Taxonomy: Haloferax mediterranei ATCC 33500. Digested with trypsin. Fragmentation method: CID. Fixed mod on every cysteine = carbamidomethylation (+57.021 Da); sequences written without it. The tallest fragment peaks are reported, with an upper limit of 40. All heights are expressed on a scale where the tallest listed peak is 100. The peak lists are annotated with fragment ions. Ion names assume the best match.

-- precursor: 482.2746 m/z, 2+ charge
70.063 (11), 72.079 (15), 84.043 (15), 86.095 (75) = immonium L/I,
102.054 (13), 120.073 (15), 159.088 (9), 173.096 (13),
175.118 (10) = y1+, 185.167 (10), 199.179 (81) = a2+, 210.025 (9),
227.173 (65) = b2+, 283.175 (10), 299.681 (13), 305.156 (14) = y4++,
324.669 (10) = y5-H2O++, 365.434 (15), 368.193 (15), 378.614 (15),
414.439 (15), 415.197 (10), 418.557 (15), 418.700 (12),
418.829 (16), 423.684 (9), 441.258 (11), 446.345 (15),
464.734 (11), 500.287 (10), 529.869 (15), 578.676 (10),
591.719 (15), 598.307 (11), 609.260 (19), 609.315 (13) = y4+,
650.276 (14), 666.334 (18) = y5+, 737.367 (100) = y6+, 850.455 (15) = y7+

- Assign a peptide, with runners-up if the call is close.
  LLAGWTFR
Probability correct: 0.99
Alternatives: -

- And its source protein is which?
  30S ribosomal protein S1 (HFX_1469, I3R4L7), residues 7 to 14.